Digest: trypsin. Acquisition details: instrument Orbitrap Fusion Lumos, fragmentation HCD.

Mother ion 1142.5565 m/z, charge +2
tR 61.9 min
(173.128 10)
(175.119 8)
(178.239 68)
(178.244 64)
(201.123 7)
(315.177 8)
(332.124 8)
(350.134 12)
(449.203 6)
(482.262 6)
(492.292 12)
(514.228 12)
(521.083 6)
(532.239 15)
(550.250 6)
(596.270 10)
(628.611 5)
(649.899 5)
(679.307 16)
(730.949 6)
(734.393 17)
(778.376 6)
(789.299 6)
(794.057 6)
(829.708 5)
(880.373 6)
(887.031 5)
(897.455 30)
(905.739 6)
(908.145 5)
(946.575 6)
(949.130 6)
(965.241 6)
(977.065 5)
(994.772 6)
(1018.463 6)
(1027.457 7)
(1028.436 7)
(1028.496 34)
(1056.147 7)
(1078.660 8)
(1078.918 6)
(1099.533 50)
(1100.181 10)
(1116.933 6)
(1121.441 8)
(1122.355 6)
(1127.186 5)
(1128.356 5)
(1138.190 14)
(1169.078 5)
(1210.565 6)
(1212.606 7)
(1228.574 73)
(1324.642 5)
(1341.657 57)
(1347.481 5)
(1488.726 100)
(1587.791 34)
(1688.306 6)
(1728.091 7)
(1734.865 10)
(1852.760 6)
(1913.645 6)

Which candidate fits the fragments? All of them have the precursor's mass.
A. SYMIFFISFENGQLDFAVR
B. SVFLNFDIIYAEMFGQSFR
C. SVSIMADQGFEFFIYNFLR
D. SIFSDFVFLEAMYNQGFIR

SIFSDFVFLEAMYNQGFIR, listed as D. A count of matched b and y ions gives 2 for A, 2 for B, 1 for C and 13 for D.

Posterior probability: 99%
Fragment assignments: 173.128 a2, 175.119 y1, 201.123 b2, 332.124 int. FSD-18, 350.134 int. FSD, 449.203 int. SDFV, 492.292 y4, 532.239 b5-18, 550.250 b5, 679.307 b6-18, 734.393 y6, 778.376 b7-18, 897.455 y7, 1028.496 y8, 1099.533 y9, 1210.565 y10-18, 1228.574 y10, 1324.642 y11-17, 1341.657 y11, 1488.726 y12, 1587.791 y13, 1734.865 y14